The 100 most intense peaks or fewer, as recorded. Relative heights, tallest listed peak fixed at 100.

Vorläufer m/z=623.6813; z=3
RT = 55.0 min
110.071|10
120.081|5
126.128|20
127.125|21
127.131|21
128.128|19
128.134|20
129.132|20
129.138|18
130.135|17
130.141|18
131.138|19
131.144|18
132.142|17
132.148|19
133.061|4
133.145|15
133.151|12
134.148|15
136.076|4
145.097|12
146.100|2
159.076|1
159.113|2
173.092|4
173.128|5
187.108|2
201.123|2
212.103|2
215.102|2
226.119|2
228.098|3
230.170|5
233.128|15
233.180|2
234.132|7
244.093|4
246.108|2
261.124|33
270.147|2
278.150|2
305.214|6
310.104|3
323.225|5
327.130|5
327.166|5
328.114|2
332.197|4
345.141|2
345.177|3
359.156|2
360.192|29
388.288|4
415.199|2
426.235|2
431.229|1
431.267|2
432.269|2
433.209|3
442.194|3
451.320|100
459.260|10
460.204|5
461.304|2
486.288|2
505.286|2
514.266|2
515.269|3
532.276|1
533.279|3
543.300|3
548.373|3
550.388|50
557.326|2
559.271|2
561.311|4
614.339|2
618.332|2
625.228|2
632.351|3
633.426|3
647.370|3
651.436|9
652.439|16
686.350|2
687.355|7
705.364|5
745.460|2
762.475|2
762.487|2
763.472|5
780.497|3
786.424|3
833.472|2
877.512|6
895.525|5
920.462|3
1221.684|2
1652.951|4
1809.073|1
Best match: TAPYVVTGSVDQTVK[TMTpro]
Conf.: 99%
Mods: a TMTpro tag on K15
Chemical formula: C77[13C]7H138N18[15N]2O27
Calculated mass: 1868.0216 Da
Mass error: +0.3 ppm
Matched intensity: 69%
Bond coverage: 7 of 14
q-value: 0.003
Protein's organism: Rattus norvegicus
Observed mass: 1868.022 Da
Order not fixed by the main ion series: T1-A2, V6-Q12
Labelled peaks: tag reporter 126.128; tag reporter 127.125; tag reporter 127.131; tag reporter 128.128; tag reporter 128.134; tag reporter 129.132; tag reporter 129.138; tag reporter 130.135; tag reporter 130.141; tag reporter 131.138; tag reporter 131.144; tag reporter 132.142; tag reporter 132.148; tag reporter 133.145; tag reporter 133.151; tag reporter 134.148; imm(Y) 136.076; a2 145.097; a2 M+1 146.100; b2 173.092; internal-TGS-18 228.098; internal-TGS 246.108; b3 270.147; whole tag 305.214; internal-DQT-18 327.130; internal-DQT 345.141; internal-VTGS 345.177; internal-GSVD 359.156; internal-PYV 360.192; b4-18 415.199; internal-APYV 431.229; b4 433.209; y1 451.320; internal-PYVV 459.260; b5-18 514.266; b5 532.276; y2 550.388; y3-18 633.426; y3 651.436; y4-17 762.475

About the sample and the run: The biological source of the sample is Rattus norvegicus. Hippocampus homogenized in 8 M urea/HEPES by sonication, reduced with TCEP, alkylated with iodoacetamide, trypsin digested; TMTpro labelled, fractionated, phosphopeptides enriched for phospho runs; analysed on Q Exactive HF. Experimental condition: material: hippocampus; time: young adult (8 weeks old at start); tmt mix: ethanol gavage and water gavage rats; fraction: 18. The digestion used trypsin. These spectra were measured on Q Exactive HF.